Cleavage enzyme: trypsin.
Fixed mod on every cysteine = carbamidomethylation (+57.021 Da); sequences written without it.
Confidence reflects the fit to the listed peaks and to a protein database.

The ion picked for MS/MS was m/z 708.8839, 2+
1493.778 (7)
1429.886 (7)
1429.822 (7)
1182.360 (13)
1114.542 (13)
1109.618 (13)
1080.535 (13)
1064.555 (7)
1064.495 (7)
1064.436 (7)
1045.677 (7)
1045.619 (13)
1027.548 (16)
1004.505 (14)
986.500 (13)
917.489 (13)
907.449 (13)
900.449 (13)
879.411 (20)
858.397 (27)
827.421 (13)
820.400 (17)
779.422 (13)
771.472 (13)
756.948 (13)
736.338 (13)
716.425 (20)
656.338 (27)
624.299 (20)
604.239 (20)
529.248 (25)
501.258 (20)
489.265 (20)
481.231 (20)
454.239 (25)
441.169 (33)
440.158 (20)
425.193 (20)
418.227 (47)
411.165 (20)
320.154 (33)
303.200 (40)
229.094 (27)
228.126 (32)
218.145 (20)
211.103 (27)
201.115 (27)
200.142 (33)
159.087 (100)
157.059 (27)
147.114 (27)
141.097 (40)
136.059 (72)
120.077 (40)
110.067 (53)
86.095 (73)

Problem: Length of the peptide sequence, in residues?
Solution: Residues: 13.

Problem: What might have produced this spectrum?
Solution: LLWSSNLNADGVK - 99%

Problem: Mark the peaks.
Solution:
immonium L/I: 86.10
y1: 147.11
y3: 303.20
y4: 418.23
y5: 489.27
y9-17: 900.45
y9: 917.49
y10-18: 986.50
y10: 1004.51
b10: 1114.54

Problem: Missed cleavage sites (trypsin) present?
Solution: It has none.

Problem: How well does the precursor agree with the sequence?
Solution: Taking 708.8777 as the calculated m/z, the error equals +8.7 ppm.